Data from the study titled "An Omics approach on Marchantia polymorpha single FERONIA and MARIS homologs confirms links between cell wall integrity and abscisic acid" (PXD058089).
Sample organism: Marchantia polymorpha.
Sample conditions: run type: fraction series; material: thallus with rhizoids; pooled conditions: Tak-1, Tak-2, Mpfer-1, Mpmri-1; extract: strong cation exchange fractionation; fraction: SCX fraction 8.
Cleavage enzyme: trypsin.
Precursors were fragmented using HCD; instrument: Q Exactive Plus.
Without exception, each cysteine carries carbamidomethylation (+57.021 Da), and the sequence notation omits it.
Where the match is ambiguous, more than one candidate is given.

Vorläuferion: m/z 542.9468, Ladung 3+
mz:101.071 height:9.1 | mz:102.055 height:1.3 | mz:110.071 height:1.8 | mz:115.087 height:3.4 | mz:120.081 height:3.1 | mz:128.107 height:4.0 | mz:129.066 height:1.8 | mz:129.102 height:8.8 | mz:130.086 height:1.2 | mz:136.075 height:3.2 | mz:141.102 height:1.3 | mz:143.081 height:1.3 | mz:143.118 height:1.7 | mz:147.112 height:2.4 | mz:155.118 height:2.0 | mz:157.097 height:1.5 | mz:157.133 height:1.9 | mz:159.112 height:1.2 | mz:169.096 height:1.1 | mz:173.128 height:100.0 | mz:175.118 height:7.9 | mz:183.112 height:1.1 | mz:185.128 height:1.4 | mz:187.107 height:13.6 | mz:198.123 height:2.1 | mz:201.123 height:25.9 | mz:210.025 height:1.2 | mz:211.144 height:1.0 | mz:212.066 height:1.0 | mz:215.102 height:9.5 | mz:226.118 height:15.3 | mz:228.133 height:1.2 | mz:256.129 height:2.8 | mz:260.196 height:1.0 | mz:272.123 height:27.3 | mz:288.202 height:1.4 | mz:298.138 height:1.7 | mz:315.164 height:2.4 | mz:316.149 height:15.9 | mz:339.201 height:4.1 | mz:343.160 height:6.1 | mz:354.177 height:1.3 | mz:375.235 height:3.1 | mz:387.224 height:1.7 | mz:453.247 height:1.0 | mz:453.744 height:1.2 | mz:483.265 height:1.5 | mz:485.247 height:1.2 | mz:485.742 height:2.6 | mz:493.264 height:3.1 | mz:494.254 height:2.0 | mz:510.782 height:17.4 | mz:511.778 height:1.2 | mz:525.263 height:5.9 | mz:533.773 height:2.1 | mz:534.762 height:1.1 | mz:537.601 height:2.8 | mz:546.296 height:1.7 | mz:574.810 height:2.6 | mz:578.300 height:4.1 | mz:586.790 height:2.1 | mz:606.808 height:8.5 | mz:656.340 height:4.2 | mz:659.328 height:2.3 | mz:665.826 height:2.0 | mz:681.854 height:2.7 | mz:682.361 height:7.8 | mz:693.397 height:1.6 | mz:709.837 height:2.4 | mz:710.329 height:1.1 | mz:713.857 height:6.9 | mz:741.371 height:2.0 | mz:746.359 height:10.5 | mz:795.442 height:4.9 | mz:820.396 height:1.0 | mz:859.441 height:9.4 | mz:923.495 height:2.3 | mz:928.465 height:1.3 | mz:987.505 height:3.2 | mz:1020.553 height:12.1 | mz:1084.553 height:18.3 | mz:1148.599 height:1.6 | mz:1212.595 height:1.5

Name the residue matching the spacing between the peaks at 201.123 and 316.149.
Subtraction gives 115.026, which matches the residue mass of aspartate (D) (115.027).

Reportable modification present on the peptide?
Yes, this peptide has oxidation on M11.

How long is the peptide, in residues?
Residues: 15.

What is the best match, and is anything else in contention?
* TVDVGAPQLSM(ox)HSIR, probability 0.99

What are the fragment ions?
173.13 -> a2, 272.12 -> internal-DVG, 201.12 -> b2, 1084.55 -> y9, 316.15 -> b3, 226.12 -> internal-PQ, 187.11 -> internal-VD-CO, 1020.55 -> y9-CH4SO, 746.36 -> y6, 215.10 -> internal-VD, 859.44 -> y7, 101.07 -> immonium Q, 129.10 -> internal-VG-CO, 606.81 -> y11^2, 175.12 -> y1, 682.36 -> y6-CH4SO, 713.86 -> y13^2, 343.16 -> internal-DVGA, 525.26 -> b6-H2O, 795.44 -> y7-CH4SO, 656.34 -> y12^2, 578.30 -> y10^2, 339.20 -> internal-PQL, 987.51 -> y8, 375.24 -> y3, 681.85 -> y13-CH4SO^2, 574.81 -> y11-CH4SO^2, 485.74 -> y8-NH3^2, 659.33 -> y5, 198.12 -> internal-PQ-CO, 533.77 -> y9-H2O^2, 494.25 -> y8^2, 110.07 -> immonium H, 129.07 -> internal-GA, 298.14 -> b3-H2O, 546.30 -> y10-CH4SO^2, 157.10 -> internal-VG, 288.20 -> y2, 141.10 -> internal-AP-CO, 354.18 -> internal-GAPQ, 228.13 -> internal-VGA, 485.25 -> y8-H2O^2, 169.10 -> internal-AP, 183.11 -> b2-H2O, 710.33 -> internal-PQLSM(ox)H